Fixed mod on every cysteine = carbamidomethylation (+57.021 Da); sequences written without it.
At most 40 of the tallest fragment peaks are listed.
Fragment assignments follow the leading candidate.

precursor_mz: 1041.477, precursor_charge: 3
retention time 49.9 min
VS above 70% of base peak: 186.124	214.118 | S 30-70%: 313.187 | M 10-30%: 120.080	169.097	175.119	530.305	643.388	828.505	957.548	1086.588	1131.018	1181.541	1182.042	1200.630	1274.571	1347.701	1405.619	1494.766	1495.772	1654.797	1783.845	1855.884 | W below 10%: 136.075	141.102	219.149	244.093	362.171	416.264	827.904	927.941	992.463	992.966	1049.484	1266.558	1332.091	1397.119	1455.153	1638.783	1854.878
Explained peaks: y1 +R = 175.119 | y3 +QL = 416.264 | y4 +N = 530.305 | y5 +L = 643.388 | y7 +GK = 828.505 | y8 +E = 957.548 | y9 +E = 1086.588 | y10 +N = 1200.630 | y11 +F = 1347.701 | y12 +F = 1494.766 | y13 +C = 1654.797 | y13++ = 827.904 | y14 +E = 1783.845 | y15 +A = 1854.878 | y15++ = 927.941 | y16++ +E = 992.463 | y17++ +N = 1049.484 | y18++ +Y = 1131.018 | y19++ +T = 1181.541 | y21++ +GE = 1274.571 | y22++ +D = 1332.091 | y23++ +F = 1405.619 | y24++ +V = 1455.153 | b2 +NV = 214.118 | b3 +V = 313.187 | y23-NH3++ = 1397.119 | a2 = 186.124 | internal-NE = 244.093 | internal-VFD = 362.171 | imm F = 120.080 | imm Y = 136.075 | y16++ 13C = 992.966 | y19++ 13C = 1182.042 | y12 13C = 1495.772 | y15 13C = 1855.884
Putative peptide: NVVFDGETYNEAECFFNEEGKLNQLR
Match confidence: high
Mods: only the fixed ones
Backbone bonds with an ion: 21 of 25
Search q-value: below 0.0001
Order not shown by the fragments: N1-V2, G6-E7, G20-K21, Q24-L25

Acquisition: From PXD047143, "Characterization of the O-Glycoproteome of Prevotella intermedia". The sample is from Prevotella intermedia ATCC 25611 = DSM 20706. The sample: strain: ATCC 25611. Proteins were subjected to digestion with trypsin. Analysis was carried out on Orbitrap Fusion Lumos.